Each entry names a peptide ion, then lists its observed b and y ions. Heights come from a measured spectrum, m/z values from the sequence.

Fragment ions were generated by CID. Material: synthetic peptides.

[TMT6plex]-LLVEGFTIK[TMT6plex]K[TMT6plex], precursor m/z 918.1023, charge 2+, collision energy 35
343.254	46	b_1+
376.276	21	y_1+
456.338	63	b_2+
547.871	3	y_5++
555.407	50	b_3+
576.381	35	y_6++
640.903	10	y_7++
684.449	80	b_4+
690.437	12	y_8++
730.468	35	b_9++
733.534	52	y_2+
741.471	22	b_5+
746.979	30	y_9++
846.618	23	y_3+
888.539	23	b_6+
947.665	42	y_4+
989.587	20	b_7+
1094.734	23	y_5+
1102.671	13	b_8+
1151.755	100	y_6+
1280.798	88	y_7+
1379.866	61	y_8+
1459.929	26	b_9+
1492.950	48	y_9+

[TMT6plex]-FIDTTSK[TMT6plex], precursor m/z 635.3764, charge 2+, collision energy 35
376.276	11	y_1+
377.239	31	b_1+
390.719	1	y_5++
447.261	1	y_6++
463.308	14	y_2+
490.323	18	b_2+
564.355	12	y_3+
605.350	100	b_3+
665.403	89	y_4+
706.397	7	b_4+
780.430	34	y_5+
807.445	5	b_5+
893.514	31	y_6+
894.477	14	b_6+

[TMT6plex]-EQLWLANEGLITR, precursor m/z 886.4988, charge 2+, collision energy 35
359.213	35	b_1+
487.271	70	b_2+
559.356	78	y_5+
600.355	65	b_3+
688.399	9	y_6+
786.435	78	b_4+
802.442	30	y_7+
873.479	65	y_8+
899.519	43	b_5+
970.556	35	b_6+
986.563	65	y_9+
1084.599	17	b_7+
1172.642	100	y_10+
1213.641	52	b_8+
1270.663	13	b_9+
1285.726	39	y_11+
1383.747	17	b_10+
1413.785	35	y_12+
1496.831	13	b_11+
1597.879	13	b_12+

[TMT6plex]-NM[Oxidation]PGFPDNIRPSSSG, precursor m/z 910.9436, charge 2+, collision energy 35
344.213	16	b_1+
434.188	6	y_5+
491.249	9	b_2+
590.289	5	y_6+
645.323	2	b_4+
665.823	2	y_13++
694.353	20	b_10++
703.373	4	y_7+
739.341	6	y_14++
786.396	2	b_12++
792.391	18	b_5+
817.416	100	y_8+
829.912	4	b_13++
873.428	8	b_14++
889.444	5	b_6+
932.443	3	y_9+
1004.471	44	b_7+
1029.496	34	y_10+
1118.514	3	b_8+
1176.564	4	y_11+
1231.598	5	b_9+
1233.586	3	y_12+
1330.639	43	y_13+
1387.699	2	b_10+
1477.674	3	y_14+

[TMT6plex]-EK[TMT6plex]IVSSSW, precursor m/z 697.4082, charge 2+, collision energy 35
205.097	2	y_1+
292.129	6	y_2+
359.213	25	b_1+
464.815	49	b_4++
466.193	2	y_4+
508.331	52	b_5++
518.305	1	y_7++
551.847	33	b_6++
565.262	3	y_5+
595.363	100	b_7++
678.346	2	y_6+
716.471	8	b_2+
829.555	12	b_3+
928.623	15	b_4+
1015.655	6	b_5+
1035.604	12	y_7+
1102.687	4	b_6+
1189.719	2	b_7+

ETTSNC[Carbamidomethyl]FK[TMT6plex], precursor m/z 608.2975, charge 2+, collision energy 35
231.098	4	b_2+
332.145	1	b_3+
376.276	100	y_1+
399.212	12	y_4++
419.177	4	b_4+
442.729	13	y_5++
493.252	54	y_6++
523.344	83	y_2+
533.220	10	b_5+
543.776	10	y_7++
683.375	53	y_3+
693.251	8	b_6+
797.418	21	y_4+
840.319	15	b_7+
884.450	16	y_5+
985.497	6	y_6+

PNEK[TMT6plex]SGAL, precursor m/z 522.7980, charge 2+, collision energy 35
203.139	5	y_2+
212.103	25	b_2+
260.160	2	y_3+
341.146	52	b_3+
347.193	7	y_4+
349.705	73	b_4++
352.729	2	y_5++
393.221	32	b_5++
417.250	2	y_6++
421.732	13	b_6++
457.251	100	b_7++
474.272	24	y_7++
698.403	40	b_4+
704.450	38	y_5+
785.435	6	b_5+
833.493	36	y_6+
842.457	4	b_6+
913.494	4	b_7+
947.536	13	y_7+

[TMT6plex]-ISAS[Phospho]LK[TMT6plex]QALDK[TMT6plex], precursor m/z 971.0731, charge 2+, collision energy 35
343.254	9	b_1+
376.276	100	y_1+
402.245	2	y_5++
430.286	11	b_2+
491.303	14	y_2+
501.323	12	b_3+
569.836	7	b_6++
580.874	2	y_6++
604.387	12	y_3+
633.865	4	b_7++
637.416	5	y_7++
668.322	4	b_4+
669.383	3	b_8++
675.424	17	y_4+
720.915	6	y_8++
725.925	6	b_9++
756.434	5	y_9++
781.406	7	b_5+
783.439	73	b_10++
799.950	25	y_10++
803.482	17	y_5+
1138.664	12	b_6+
1160.740	17	y_6+
1266.722	7	b_7+
1273.824	27	y_7+
1337.759	6	b_8+
1440.823	2	y_8+
1450.844	6	b_9+
1511.860	3	y_9+
1565.870	56	b_10+
1598.892	4	y_10+

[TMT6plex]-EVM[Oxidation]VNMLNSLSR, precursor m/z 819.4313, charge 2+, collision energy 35
359.213	100	b_1+
689.394	100	y_6+
949.468	100	b_6+

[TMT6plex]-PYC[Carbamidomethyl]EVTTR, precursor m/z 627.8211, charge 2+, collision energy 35
238.645	2	y_4++
276.167	5	y_2+
327.223	3	b_1+
377.214	8	y_3+
383.182	1	y_6++
464.713	1	y_7++
476.283	70	y_4+
490.286	31	b_2+
605.325	89	y_5+
650.317	17	b_3+
765.356	21	y_6+
779.360	100	b_4+
878.428	64	b_5+
928.419	17	y_7+
979.476	32	b_6+
1080.523	26	b_7+

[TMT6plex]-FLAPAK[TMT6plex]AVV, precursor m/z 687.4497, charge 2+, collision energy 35
288.192	2	y_3+
358.747	11	y_5++
377.239	29	b_1+
407.273	3	y_6++
442.792	4	y_7++
490.323	44	b_2+
499.334	3	y_8++
543.857	19	b_6++
561.360	57	b_3+
579.376	55	b_7++
628.910	100	b_8++
645.450	6	y_4+
658.413	5	b_4+
716.487	3	y_5+
729.450	3	b_5+
813.540	76	y_6+
884.577	46	y_7+
997.661	18	y_8+

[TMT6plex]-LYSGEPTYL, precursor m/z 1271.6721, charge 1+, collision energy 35
493.266	3	y_4+
506.318	11	b_2+
593.350	11	b_3+
622.308	1	y_5+
650.371	12	b_4+
779.414	100	b_5+
876.466	5	b_6+
929.425	4	y_8+
977.514	16	b_7+
1140.578	34	b_8+